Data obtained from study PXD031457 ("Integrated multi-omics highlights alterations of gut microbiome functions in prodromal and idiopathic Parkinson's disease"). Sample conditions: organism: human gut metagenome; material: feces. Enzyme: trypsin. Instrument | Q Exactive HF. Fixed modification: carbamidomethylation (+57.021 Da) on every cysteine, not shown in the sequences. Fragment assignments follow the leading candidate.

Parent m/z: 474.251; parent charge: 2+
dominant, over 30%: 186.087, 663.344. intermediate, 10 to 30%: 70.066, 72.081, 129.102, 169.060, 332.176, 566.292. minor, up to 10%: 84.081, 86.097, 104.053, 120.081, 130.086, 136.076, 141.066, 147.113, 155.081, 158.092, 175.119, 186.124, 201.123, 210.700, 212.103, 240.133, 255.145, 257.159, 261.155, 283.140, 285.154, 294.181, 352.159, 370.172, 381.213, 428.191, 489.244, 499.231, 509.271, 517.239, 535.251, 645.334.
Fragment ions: y_1 +K 147.11, y_2 +F 294.18, y_3 +S 381.21, y_5 +GA 509.27, y_6 +G 566.29, y_7 +P 663.34, y_7(2+) 332.18, b_2 +AN 186.09, b_3 +V 285.15, y_1-18 129.10, y_1-17 130.09, y_7-18 645.33, b_2-17 169.06, a_2 158.09, a_3 257.16, int. PG 155.08, int. PGG 212.10, int. PGGA 283.14, int. PGGAS 370.17, int. PGGASF 517.24, imm(P) 70.07, imm(V) 72.08, imm(K-17) 84.08, imm(F) 120.08
Likeliest peptide: ANVPGGASFK
Est. probability: 99%
Not ruled out: none in contention
Mods: none; Elemental formula: C42H66N12O13; Monoisotopic mass: 946.4872 Da; Explained intensity: 82%; Cleavages seen: 7 of 9; Precursor neutral mass: 946.487 Da; Stretches of unproven order: A1-N2, G6-A7